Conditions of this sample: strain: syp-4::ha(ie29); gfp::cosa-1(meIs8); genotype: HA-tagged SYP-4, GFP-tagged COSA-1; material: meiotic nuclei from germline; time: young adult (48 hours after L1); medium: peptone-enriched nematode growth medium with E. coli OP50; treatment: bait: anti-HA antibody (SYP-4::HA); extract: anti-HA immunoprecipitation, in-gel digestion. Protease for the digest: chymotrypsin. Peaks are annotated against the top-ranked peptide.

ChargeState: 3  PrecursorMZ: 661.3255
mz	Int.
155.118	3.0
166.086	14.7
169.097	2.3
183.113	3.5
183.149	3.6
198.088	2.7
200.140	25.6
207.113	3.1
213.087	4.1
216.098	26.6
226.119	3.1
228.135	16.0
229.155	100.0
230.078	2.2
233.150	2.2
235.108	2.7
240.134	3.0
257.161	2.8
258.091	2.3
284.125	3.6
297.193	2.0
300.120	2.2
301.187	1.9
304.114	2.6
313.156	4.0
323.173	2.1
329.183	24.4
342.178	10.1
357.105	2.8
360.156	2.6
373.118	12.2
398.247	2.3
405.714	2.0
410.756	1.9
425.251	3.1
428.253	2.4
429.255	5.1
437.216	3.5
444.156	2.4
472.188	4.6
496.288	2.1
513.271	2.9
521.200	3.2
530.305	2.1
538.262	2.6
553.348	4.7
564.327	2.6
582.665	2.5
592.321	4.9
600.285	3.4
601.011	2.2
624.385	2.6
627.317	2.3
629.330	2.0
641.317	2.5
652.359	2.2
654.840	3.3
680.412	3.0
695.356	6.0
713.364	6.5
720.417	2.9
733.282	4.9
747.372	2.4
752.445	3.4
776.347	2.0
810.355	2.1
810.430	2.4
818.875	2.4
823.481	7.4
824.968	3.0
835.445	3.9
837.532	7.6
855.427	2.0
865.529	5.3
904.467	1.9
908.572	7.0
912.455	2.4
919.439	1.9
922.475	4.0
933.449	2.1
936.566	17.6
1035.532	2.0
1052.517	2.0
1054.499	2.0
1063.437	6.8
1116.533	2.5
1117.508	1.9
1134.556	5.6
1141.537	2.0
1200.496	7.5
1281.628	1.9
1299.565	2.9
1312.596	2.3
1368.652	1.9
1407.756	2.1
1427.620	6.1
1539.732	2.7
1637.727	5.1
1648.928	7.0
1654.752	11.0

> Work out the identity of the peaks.
229.16 (y2), 228.14 (b2), 342.18 (b3), 592.32 (b5), 720.42 (b6), 835.45 (b7), 922.48 (b8), 1134.56 (b10), 1281.63 (b11), 641.32 (b11²⁺), 1368.65 (b12), 1539.73 (b14), 1654.75 (b15), 904.47 (b8-H2O), 1637.73 (b15-NH3), 818.88 (b15-H2O²⁺), 200.14 (a2), 564.33 (a5), 300.12 (int(DSP)), 360.16 (int(PDF))

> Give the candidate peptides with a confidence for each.
NINLHKDSPDFSGNDVPL, probability 99%